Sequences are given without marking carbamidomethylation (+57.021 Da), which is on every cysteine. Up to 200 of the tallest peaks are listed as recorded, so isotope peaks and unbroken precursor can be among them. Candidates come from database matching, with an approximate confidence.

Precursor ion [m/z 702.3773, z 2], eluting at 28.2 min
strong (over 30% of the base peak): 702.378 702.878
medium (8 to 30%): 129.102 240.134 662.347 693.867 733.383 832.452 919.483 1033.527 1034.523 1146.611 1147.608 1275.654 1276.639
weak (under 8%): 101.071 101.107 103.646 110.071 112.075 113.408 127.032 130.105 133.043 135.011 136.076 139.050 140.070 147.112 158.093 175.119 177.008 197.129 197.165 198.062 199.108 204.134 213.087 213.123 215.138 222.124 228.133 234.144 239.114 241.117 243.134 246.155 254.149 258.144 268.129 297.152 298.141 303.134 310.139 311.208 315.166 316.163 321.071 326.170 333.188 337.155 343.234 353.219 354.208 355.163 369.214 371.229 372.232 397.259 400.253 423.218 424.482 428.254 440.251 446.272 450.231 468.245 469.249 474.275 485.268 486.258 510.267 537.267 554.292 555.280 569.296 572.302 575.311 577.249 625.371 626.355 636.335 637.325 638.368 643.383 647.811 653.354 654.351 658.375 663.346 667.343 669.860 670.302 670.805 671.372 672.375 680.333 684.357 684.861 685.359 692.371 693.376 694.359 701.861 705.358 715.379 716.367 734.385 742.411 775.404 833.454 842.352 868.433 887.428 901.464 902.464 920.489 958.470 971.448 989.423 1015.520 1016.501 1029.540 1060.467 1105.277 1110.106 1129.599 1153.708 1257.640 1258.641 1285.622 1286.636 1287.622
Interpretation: KELNSVASELSAR (99%)
Formula: C58H102N18O22 | Cleavages seen: 12 of 12 | Residues whose order the peaks leave open: none
Labelled peaks: a1 at 101.107, y1-NH3 at 158.093, y1 at 175.119, internal EL-CO at 215.138, internal LN at 228.133, b2-H2O at 240.134, b2-NH3 at 241.117, internal EL at 243.134, y2 at 246.155, b2 at 258.144, internal LNS at 315.166, y3-NH3 at 316.163, y3 at 333.188, a3 at 343.234, b3-H2O at 353.219, b3 at 371.229, b3 M+1 at 372.232, y4 at 446.272, b4-NH3 at 468.245, b4-NH3 M+1 at 469.249, b4 at 485.268, b5-H2O at 554.292, b5-NH3 at 555.280, b5 at 572.302, y5 at 575.311, b6-NH3 at 654.351, y6 at 662.347, y6 M+1 at 663.346, b6 at 671.372, b6 M+1 at 672.375, precursor-H2O^2+ at 693.376, precursor-NH3^2+ at 693.867, precursor^2+ at 702.378, precursor^2+ M+1 at 702.878, y7-H2O at 715.379, y7 at 733.383, y7 M+1 at 734.385, b7 at 742.411, y8 at 832.452, y8 M+1 at 833.454, y9-H2O at 901.464, y9-H2O M+1 at 902.464, y9 at 919.483, y9 M+1 at 920.489, y10-H2O at 1015.520, y10-NH3 at 1016.501, y10 at 1033.527, y10 M+1 at 1034.523, y11 at 1146.611, y11 M+1 at 1147.608, y12-H2O at 1257.640, y12-H2O M+1 at 1258.641, y12 at 1275.654

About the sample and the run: Recorded for this sample: run type: standard. Ions fragmented via HCD. No biological sample was used; the peptides were synthesised.